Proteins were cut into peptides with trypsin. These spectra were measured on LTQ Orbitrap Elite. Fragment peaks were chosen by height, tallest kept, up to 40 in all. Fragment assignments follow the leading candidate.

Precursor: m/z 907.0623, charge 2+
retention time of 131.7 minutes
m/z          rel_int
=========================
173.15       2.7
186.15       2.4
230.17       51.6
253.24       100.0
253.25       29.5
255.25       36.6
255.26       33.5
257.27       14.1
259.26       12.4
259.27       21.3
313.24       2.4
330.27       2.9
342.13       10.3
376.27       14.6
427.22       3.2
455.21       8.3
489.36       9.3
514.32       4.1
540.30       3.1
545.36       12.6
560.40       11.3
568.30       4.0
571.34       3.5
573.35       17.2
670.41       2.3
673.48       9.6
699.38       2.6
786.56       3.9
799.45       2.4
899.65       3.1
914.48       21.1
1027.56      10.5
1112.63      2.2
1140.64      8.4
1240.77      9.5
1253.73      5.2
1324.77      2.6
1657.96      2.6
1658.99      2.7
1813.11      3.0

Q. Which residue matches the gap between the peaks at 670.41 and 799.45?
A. Observed 129.04, residue mass 129.04, matched to glutamate (E).

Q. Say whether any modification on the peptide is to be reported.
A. Affirmative: a TMT 6/10/11-plex tag on K3 and a TMT 6/10/11-plex tag on K12.

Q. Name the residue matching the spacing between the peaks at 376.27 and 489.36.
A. Between the peaks lies a gap of 113.09, matching leucine or isoleucine (L/I), for which the residue mass is 113.08.

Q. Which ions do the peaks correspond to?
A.
376.27 → y1 +K[TMT6plex]
489.36 → y2 +L
560.40 → y3 +A
673.48 → y4 +L
786.56 → y5 +I
899.65 → y6 +L
1240.77 → y9 +PED
573.35 → b3 +SQK[TMT6plex]
670.41 → b4 +P
799.45 → b5 +E
914.48 → b6 +D
1027.56 → b7 +L
1140.64 → b8 +I
1253.73 → b9 +L
1324.77 → b10 +A
545.36 → a3
1813.11 → prec
342.13 → int PED
455.21 → int PEDL
568.30 → int PEDLI
699.38 → int K[TMT6plex]PED
230.17 → intact tag

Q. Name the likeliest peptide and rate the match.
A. SQK[TMT6plex]PEDLILALK[TMT6plex] (confident)

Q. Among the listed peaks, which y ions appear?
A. y1, y2, y3, y4, y5, y6 and y9.

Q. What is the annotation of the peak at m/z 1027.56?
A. Assignment for m/z 1027.56: b7, i.e. the first 7 residues (SQKPEDL), charge 1+.